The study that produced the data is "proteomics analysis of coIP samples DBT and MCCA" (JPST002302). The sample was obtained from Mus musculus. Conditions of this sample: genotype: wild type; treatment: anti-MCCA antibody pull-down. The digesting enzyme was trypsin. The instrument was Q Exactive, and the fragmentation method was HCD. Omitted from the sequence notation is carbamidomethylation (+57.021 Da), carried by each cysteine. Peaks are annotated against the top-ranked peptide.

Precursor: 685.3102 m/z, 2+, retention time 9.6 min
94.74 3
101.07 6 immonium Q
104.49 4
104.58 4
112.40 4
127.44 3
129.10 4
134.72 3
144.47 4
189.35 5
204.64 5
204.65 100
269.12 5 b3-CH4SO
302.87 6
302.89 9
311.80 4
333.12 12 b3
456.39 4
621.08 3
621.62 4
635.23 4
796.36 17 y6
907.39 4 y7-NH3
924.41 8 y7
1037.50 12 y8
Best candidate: M(ox)GQLQSENQYR (highly likely, 90%)
Calculated mass: 1368.6092 Da
Bonds covered: 3 of 10
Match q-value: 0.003
Source protein: Nebulin-related-anchoring protein (Nrap, Q80XB4)
Position in protein: 1334-1344
Taxon: Mus musculus
Measured neutral mass: 1368.606 Da
Residues whose order the peaks leave open: M1-Q3, S6-R11